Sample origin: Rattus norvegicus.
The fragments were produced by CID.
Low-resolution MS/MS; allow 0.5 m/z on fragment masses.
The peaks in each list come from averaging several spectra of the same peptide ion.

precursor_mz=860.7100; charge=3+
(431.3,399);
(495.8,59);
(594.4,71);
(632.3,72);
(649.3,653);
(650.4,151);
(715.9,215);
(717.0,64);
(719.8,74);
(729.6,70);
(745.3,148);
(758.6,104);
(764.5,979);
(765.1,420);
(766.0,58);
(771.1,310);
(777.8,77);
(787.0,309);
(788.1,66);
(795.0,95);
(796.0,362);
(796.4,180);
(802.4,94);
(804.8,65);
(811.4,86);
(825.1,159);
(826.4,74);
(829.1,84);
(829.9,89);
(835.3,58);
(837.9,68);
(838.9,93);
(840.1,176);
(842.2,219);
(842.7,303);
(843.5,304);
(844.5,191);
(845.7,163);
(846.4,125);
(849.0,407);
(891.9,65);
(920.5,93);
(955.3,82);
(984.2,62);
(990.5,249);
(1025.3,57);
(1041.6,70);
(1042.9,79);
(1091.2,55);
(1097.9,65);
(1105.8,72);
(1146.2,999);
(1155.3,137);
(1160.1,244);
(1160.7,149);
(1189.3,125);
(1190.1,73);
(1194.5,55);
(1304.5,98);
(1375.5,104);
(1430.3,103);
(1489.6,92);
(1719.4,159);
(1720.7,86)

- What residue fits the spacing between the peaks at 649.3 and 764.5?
  That is a gap of 115.2, so it matches aspartate (D) (residue mass 115.0).

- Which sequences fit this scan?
  TGLPGGDELDSFDANTEPDC[Carbamidomethyl]NISR - 0.99

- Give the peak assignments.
  y21-H2O²⁺ 1146.2 | y6 764.5 | y5 649.3 | y7²⁺ 431.3 | b16²⁺ 796.0 | b16-H2O²⁺ 787.0 | y8 990.5 | b22²⁺ 1160.1 | y5 isotope 650.4 | b15²⁺ 745.3 | y21²⁺ 1155.3 | b12 1189.3 | b14 1375.5 | b13 1304.5 | b15 1489.6 | b10 955.3 | y5-NH3 632.3 | y8²⁺ 495.8 | b23-H2O²⁺ 1194.5